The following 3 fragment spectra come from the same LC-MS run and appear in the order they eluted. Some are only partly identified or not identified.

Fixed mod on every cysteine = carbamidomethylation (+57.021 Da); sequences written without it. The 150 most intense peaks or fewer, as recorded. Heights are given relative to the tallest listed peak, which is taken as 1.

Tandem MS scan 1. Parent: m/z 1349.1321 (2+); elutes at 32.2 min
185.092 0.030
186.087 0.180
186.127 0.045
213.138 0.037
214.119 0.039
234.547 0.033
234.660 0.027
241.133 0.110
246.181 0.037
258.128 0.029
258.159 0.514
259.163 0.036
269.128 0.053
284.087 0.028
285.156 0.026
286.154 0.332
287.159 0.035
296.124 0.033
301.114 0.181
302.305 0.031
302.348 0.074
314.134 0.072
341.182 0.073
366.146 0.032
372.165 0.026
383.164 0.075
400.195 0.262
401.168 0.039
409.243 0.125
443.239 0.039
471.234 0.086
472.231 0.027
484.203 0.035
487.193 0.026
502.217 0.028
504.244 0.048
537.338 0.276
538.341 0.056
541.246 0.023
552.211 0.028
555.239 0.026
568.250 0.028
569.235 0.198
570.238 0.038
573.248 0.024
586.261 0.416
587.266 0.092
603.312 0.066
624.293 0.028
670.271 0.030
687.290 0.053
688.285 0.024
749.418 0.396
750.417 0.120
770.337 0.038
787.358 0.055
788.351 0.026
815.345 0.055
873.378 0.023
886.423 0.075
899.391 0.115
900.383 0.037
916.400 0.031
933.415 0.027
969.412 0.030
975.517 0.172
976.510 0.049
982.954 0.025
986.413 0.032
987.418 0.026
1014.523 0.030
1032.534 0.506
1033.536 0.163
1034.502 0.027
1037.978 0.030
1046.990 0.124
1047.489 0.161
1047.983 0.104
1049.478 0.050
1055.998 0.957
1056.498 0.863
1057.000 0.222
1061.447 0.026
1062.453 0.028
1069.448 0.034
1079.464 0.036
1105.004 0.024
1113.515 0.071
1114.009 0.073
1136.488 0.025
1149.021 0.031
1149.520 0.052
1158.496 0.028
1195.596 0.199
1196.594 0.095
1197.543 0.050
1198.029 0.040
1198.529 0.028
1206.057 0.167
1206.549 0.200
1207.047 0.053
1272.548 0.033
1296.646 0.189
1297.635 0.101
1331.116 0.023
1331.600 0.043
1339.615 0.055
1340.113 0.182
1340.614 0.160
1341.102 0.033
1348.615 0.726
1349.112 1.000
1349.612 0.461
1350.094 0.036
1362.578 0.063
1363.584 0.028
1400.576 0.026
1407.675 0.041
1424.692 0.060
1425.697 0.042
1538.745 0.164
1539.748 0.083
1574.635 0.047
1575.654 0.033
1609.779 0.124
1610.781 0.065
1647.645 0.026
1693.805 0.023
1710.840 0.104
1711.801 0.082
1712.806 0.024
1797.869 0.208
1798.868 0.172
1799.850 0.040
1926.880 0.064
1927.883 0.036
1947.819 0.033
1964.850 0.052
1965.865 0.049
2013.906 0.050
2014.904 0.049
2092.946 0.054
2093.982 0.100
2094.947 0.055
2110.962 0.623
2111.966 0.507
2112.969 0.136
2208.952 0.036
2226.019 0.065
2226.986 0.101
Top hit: WVNADPSESTANQTYGPEPDKYVK picked at isotope +1 (99%)
Molecular formula: C119H174N30O42; Cleavages seen: 19 of 23; Order not shown by the fragments: W1-V2, P17-E18, P19-D20, V23-K24
Peak annotations:
246.181  y2
409.243  y3
537.338  y4
749.418  y6
975.517  y8
1032.534  y9
1195.596  y10
1296.646  y11
1424.692  y12
1538.745  y13
1609.779  y14
1710.840  y15
1797.869  y16
1926.880  y17
2013.906  y18
2110.962  y19
1055.998  y19++
2226.019  y20
1113.515  y20++
1149.021  y21++
1206.057  y22++
286.154  b2
400.195  b3
471.234  b4
586.261  b5
770.337  b7
899.391  b8
986.413  b9
1158.496  b11
1272.548  b12
1947.819  b18
1014.523  y9-H2O
1407.675  y12-NH3
1693.805  y15-NH3
2092.946  y19-H2O
2093.982  y19-NH3
1046.990  y19-H2O++
2208.952  y20-NH3
1105.004  y20-NH3++
1197.543  y22-NH3++
383.164  b3-NH3
568.250  b5-H2O
569.235  b5-NH3
969.412  b9-NH3
1069.448  b10-H2O
258.159  a2
443.239  a4
1339.615  precursor-H2O++
1340.113  precursor-NH3++
1348.615  precursor++
185.092  internal PS
186.087  internal NA
214.119  internal VN
285.156  internal VNA
296.124  internal PSE-H2O
301.114  internal NAD
314.134  internal PSE
341.182  internal PDK
401.168  internal PSES
502.217  internal PSEST
504.244  internal PDKY
573.248  internal PSESTA
603.312  internal PDKYV
259.163  a2 isotope
287.159  b2 isotope
538.341  y4 isotope
570.238  b5-NH3 isotope
587.266  b5 isotope
750.417  y6 isotope
987.418  b9 isotope
1033.536  y9 isotope
1047.489  y19-H2O++ isotope
1047.983  y19-H2O++ 2nd isotope
1056.498  y19++ isotope
1057.000  y19++ 2nd isotope
1114.009  y20++ isotope
1149.520  y21++ isotope
1196.594  y10 isotope
1206.549  y22++ isotope
1207.047  y22++ 2nd isotope
1340.614  precursor-NH3++ isotope
1349.112  precursor++ isotope
1349.612  precursor++ 2nd isotope
1425.697  y12 isotope
1539.748  y13 isotope
1610.781  y14 isotope
1798.868  y16 isotope
1927.883  y17 isotope
2014.904  y18 isotope
2111.966  y19 isotope
2112.969  y19 2nd isotope

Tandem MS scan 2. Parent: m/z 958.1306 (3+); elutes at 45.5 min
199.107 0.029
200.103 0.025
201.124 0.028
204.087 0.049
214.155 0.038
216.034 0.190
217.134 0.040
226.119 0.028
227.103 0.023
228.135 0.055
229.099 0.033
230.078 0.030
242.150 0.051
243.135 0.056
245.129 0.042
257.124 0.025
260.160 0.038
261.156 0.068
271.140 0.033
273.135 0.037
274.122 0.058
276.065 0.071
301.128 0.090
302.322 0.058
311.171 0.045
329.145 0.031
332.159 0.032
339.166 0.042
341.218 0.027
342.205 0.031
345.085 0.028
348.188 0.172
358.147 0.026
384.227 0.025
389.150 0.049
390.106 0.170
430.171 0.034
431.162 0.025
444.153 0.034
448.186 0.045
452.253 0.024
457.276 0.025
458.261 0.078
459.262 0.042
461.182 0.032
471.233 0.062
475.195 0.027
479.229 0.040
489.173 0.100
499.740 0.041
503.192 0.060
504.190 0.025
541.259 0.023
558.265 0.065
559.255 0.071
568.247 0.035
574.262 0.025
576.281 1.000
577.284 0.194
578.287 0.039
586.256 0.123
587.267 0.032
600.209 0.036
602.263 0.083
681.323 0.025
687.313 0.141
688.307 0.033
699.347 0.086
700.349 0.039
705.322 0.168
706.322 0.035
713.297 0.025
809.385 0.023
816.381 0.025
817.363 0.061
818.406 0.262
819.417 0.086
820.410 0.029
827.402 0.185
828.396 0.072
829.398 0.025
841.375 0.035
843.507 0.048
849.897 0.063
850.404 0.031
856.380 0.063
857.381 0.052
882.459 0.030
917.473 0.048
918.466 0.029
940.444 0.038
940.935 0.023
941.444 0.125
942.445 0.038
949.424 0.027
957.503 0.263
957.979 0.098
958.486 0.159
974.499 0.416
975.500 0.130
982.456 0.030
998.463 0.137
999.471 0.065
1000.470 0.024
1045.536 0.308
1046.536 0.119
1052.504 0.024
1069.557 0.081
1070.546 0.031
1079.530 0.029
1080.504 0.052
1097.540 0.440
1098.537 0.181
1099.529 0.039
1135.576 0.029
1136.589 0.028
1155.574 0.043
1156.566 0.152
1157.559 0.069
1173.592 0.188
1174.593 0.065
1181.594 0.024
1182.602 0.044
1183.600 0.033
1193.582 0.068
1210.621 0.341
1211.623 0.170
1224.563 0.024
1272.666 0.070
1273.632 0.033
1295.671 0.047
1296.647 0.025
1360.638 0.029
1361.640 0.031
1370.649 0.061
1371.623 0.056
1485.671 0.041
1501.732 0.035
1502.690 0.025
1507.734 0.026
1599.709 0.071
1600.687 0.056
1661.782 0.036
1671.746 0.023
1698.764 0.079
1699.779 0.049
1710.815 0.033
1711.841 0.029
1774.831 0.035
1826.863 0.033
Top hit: HYGLDLQNGVICDNVQAGVLEPMSNK picked at isotope +1 (99%)
Molecular formula: C122H195N35O41S2; Cleavages seen: 23 of 25; Order not shown by the fragments: H1-Y2, N25-K26
Peak annotations:
261.156  y2
348.188  y3
479.229  y4
576.281  y5
705.322  y6
818.406  y7
917.473  y8
974.499  y9
1045.536  y10
1173.592  y11
1272.666  y12
1501.732  y14
1661.782  y15
1774.831  y16
301.128  b2
358.147  b3
471.233  b4
586.256  b5
699.347  b6
827.402  b7
941.444  b8
998.463  b9
499.740  b9++
1097.540  b10
1210.621  b11
1370.649  b12
1485.671  b13
1599.709  b14
1698.764  b15
849.897  b15++
1826.863  b16
558.265  y5-H2O
559.255  y5-NH3
687.313  y6-H2O
688.307  y6-NH3
1155.574  y11-H2O
1156.566  y11-NH3
568.247  b5-H2O
681.323  b6-H2O
809.385  b7-H2O
1079.530  b10-H2O
1080.504  b10-NH3
1193.582  b11-NH3
841.375  b15-NH3++
940.444  b17-H2O++
273.135  a2
199.107  internal EP-CO
200.103  internal QA
214.155  internal LQ-CO
227.103  internal EP
228.135  internal VQ
229.099  internal PM
230.078  internal DN
242.150  internal LQ
243.135  internal LE
257.124  internal QAG
271.140  internal NGV
274.122  internal IC
276.065  internal CD
329.145  internal DNV
341.218  internal AGVL
342.205  internal LDL
384.227  internal NGVI
389.150  internal ICD
390.106  internal CDN
489.173  internal CDNV
503.192  internal ICDN
577.284  y5 isotope
578.287  y5 2nd isotope
700.349  b6 isotope
706.322  y6 isotope
850.404  b15++ isotope
942.445  b8 isotope
975.500  y9 isotope
999.471  b9 isotope
1000.470  b9 2nd isotope
1046.536  y10 isotope
1098.537  b10 isotope
1174.593  y11 isotope
1211.623  b11 isotope
1699.779  b15 isotope

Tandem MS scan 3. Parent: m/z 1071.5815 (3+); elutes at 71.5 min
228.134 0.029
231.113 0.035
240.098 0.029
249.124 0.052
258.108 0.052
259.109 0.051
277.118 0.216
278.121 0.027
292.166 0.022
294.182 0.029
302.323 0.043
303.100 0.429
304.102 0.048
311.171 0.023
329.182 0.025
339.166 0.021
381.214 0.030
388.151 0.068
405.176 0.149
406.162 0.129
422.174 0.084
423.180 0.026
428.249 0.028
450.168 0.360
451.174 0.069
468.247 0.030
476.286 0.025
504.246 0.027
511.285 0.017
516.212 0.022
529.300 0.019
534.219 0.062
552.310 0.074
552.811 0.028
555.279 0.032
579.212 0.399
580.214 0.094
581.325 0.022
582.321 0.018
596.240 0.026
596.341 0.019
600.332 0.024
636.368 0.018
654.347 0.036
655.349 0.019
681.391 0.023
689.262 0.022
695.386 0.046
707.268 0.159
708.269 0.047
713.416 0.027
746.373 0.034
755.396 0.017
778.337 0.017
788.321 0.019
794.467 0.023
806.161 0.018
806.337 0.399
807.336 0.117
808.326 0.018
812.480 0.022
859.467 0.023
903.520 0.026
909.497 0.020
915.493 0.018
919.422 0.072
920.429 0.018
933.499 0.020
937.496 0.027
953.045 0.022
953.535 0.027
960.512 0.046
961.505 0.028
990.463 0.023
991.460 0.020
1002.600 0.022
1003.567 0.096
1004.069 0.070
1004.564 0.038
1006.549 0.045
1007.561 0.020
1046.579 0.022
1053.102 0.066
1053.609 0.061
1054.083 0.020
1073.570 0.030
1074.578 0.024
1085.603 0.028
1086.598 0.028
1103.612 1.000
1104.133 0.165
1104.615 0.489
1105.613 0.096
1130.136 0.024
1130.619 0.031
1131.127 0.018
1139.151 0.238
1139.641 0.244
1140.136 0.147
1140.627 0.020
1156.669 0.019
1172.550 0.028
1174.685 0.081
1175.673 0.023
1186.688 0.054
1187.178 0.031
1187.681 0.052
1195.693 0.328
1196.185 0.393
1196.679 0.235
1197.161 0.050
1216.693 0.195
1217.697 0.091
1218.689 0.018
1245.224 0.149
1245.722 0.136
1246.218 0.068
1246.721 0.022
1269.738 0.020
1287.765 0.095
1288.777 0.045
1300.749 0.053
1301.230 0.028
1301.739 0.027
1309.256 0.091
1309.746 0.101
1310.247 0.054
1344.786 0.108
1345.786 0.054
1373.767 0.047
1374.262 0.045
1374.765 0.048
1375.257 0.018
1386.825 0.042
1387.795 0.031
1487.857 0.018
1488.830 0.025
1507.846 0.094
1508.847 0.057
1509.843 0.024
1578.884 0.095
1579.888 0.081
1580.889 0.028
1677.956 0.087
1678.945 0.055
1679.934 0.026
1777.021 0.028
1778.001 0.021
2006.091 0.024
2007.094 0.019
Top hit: M(ox)LFGDRLQDIISSASLFVIGAGALGCELLK picked at isotope +2 (30%); SLATSEAMSLHAALALLKPYVKTNREIER (20%); other (50%)
The evidence is split between these peptides.
Peak annotations, taking the likeliest candidate:
903.520  y8
1300.749  y13
2006.091  y20
1003.567  y20++
1373.767  y26++
1004.069  y20++ isotope
1004.564  y20++ 2nd isotope
1374.262  y26++ isotope
1374.765  y26++ 2nd isotope
1375.257  y26++ 3rd isotope
2007.094  y20 isotope

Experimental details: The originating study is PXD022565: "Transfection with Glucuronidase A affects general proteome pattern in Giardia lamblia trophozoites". Organism of origin: Giardia duodenalis assemblage B. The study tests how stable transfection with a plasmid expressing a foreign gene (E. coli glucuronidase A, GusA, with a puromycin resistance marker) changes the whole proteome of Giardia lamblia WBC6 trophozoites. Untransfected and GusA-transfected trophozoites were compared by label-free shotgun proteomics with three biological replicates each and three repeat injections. Conditions of this sample: strain: WBC6; material: trophozoites; genotype: wild type (untransfected); medium: modified TYI-S-33. The peptides result from digestion with trypsin. Acquired on Q Exactive HF with HCD.